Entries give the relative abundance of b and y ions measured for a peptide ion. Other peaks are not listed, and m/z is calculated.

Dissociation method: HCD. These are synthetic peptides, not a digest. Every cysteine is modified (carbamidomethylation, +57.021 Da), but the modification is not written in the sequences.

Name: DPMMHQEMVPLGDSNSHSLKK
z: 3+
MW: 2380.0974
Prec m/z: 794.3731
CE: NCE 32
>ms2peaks
'147.113': 13 y1
'213.087': 9 b2
'275.208': 13 y2
'344.127': 17 b3
'370.646': 3 b6^2
'435.168': 26 b7^2
'450.749': 10 y8^2
'475.168': 4 b4
'475.324': 13 y4
'500.688': 27 b8^2
'508.262': 3 y9^2
'536.773': 14 y10^2
'550.222': 8 b9^2
'593.315': 16 y11^2
'612.227': 15 b5
'612.383': 10 y5
'641.841': 79 y12^2
'699.415': 12 y6
'740.285': 22 b6
'813.458': 5 y7
'869.328': 72 b7
'900.490': 28 y8
'953.976': 7 y17^2
'1000.369': 93 b8
'1015.517': 18 y9
'1072.538': 88 y10
'1099.437': 70 b9
'1185.622': 29 y11
'1282.675': 100 y12
'1381.743': 3 y13
END

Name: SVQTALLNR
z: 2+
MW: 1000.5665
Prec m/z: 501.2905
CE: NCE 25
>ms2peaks
'175.119': 5 y1
'187.108': 52 b2
'289.162': 25 y2
'293.687': 2 y5^2
'315.166': 29 b3
'402.246': 50 y3
'408.240': 57 y7^2
'416.214': 12 b4
'457.775': 2 y8^2
'487.251': 7 b5
'515.330': 55 y4
'586.367': 52 y5
'600.335': 4 b6
'687.415': 100 y6
'815.473': 90 y7
END

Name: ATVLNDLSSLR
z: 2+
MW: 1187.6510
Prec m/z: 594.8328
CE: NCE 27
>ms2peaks
'173.092': 17 b2
'175.119': 4 y1
'272.160': 22 b3
'288.203': 3 y2
'375.235': 9 y3
'385.245': 8 b4
'402.714': 2 y7^2
'459.256': 7 y8^2
'462.267': 26 y4
'499.287': 2 b5
'508.790': 10 y9^2
'559.314': 3 y10^2
'575.351': 20 y5
'614.314': 2 b6
'690.378': 26 y6
'804.421': 100 y7
'917.505': 75 y8
'1016.573': 22 y9
END

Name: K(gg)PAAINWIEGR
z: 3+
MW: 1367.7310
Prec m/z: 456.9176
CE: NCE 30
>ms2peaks
'175.119': 11 y1
'232.140': 24 y2
'237.637': 4 y4^2
'340.198': 5 b2
'361.183': 100 y3
'411.235': 7 b3
'448.243': 2 b7^2
'474.267': 63 y4
'482.272': 42 b4
'595.356': 29 b5
'660.346': 32 y5
'709.399': 37 b6
'774.389': 10 y6
'895.478': 15 b7
END

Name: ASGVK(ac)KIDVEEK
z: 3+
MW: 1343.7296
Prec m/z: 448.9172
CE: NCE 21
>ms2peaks
'147.113': 1 y1
'159.076': 16 b2
'276.155': 4 y2
'315.166': 1 b4
'405.198': 1 y3
'430.740': 2 y7^2
'504.266': 3 y4
'515.793': 18 y8^2
'565.327': 6 y9^2
'593.838': 100 y10^2
'619.293': 5 y5
'637.354': 56 y11^2
'732.377': 2 y6
'860.472': 2 y7
END

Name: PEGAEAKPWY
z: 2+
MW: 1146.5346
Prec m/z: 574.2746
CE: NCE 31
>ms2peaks
'182.081': 19 y1
'227.103': 100 b2
'355.161': 25 b4
'368.160': 20 y2
'390.698': 8 b8^2
'461.227': 1 y8^2
'465.213': 89 y3
'483.738': 22 b9^2
'484.204': 18 b5
'555.241': 18 b6
'593.308': 19 y4
'664.345': 16 y5
'683.336': 20 b7
'780.389': 5 b8
'793.388': 10 y6
'864.425': 5 y7
'921.446': 39 y8
'966.468': 4 b9
'1050.489': 23 y9
END

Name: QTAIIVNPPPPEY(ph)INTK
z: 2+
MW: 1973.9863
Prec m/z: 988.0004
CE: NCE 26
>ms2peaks
'301.151': 3 b3
'414.235': 17 b4
'527.319': 7 b5
'618.289': 17 y10^2
'626.387': 9 b6
'740.430': 15 b7
'781.387': 3 y13^2
'1041.465': 9 y8
'1138.518': 26 y9
'1235.571': 100 y10
'1349.614': 19 y11
'1448.682': 9 y12
END

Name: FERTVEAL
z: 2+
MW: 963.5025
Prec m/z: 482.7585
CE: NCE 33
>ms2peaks
'132.102': 57 y1
'203.139': 28 y2
'277.118': 3 b2
'381.693': 4 b6^2
'433.219': 7 b3
'534.267': 9 b4
'633.336': 25 b5
'688.399': 7 y6
'762.378': 100 b6
'817.441': 6 y7
'833.415': 44 b7
END

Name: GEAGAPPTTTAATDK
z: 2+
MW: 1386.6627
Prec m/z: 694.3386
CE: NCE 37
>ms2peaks
'147.113': 6 y1
'187.071': 25 b2
'258.108': 20 b3
'262.140': 6 y2
'315.130': 10 b4
'363.187': 6 y3
'386.167': 6 b5
'434.225': 6 y4
'453.232': 18 y9^2
'501.759': 64 y10^2
'505.262': 6 y5
'606.309': 8 y6
'707.357': 11 y7
'808.405': 11 y8
'905.457': 40 y9
'1002.510': 100 y10
'1073.547': 3 y11
'1130.569': 4 y12
'1201.606': 1 y13
END

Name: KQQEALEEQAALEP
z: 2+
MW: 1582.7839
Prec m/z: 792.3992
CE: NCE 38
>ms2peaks
'116.071': 100 y1
'245.113': 4 y2
'257.161': 10 b2
'385.219': 11 b3
'414.217': 18 b7^2
'478.738': 24 b8^2
'514.262': 17 b4
'542.767': 10 b9^2
'578.286': 28 b10^2
'585.299': 39 b5
'698.383': 58 b6
'827.426': 66 b7
'956.468': 32 b8
'1084.527': 13 b9
'1155.564': 8 b10
'1226.601': 13 b11
END